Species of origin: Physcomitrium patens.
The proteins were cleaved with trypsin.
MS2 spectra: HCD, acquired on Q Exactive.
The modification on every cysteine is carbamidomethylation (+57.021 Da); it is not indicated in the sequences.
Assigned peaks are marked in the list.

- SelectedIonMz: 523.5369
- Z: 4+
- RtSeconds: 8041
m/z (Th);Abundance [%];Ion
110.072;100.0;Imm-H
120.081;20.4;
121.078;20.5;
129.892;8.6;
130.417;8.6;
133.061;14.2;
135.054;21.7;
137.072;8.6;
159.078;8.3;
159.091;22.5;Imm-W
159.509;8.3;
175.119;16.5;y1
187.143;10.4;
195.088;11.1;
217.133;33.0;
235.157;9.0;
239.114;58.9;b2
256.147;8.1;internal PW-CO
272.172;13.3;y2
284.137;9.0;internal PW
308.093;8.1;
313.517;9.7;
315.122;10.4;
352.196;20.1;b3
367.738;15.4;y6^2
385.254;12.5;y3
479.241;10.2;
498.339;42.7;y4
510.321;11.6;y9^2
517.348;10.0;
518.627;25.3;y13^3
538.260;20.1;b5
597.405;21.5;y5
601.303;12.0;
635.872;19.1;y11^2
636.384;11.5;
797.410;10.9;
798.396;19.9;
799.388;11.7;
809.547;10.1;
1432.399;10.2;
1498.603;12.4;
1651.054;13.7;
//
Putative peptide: THLADPWHNTIAHVIIPR
Assignment confidence: 50%
Could also be: THLADPWHNTIAHVLIPR, 50%